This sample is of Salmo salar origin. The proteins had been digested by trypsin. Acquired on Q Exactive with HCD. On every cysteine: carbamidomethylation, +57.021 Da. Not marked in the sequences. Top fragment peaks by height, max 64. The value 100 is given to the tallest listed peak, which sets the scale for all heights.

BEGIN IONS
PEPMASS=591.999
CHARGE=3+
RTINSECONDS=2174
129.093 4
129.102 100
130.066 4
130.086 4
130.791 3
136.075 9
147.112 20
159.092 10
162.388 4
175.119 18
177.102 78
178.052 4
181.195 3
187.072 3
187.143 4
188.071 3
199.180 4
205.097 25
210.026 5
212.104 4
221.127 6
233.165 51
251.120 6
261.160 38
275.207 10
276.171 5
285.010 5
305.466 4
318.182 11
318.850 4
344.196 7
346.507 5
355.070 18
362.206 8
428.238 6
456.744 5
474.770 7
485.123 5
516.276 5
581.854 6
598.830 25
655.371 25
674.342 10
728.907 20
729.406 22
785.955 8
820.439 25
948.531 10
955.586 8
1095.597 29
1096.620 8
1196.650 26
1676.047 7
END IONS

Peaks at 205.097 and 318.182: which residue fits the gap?
The spacing of 113.085 matches leucine or isoleucine (L/I), whose residue mass is 113.084.

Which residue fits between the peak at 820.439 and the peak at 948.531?
With a residue mass of 128.095, lysine (K) matches the gap of 128.092.

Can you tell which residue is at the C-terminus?
K (lysine).

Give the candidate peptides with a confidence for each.
GFIFITFKEESTVKK
Probability correct: 99%

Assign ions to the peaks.
y(1) +K	147.112
y(2) +K	275.207
y(7)	820.439
y(8) +K	948.531
y(8)(2+)	474.770
y(9) +F	1095.597
y(10) +T	1196.650
y(10)(2+)	598.830
y(11)(2+) +I	655.371
y(12)(2+) +F	728.907
b(2) +GF	205.097
b(3) +I	318.182
y(1)-18	129.102
y(1)-17	130.086
a(2)	177.102
internal-FI-28	233.165
internal-FI	261.160
internal-FK	276.171
internal-FIT-18	344.196
internal-FIT	362.206
y(12)(2+) 13C	729.406

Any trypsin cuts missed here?
2, located after K8 and K14.

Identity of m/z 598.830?
m/z 598.830, ion y(10)(2+), the last 10 residues (TFKEESTVKK), charge 2+.

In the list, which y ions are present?
y1, y2, y7, y8, y9, y10, y11 and y12.

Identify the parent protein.
Heterogeneous nuclear ribonucleoprotein A/B (ROAA, B5X2K8), residues 199 to 213 (other genes whose proteins hold it: 1).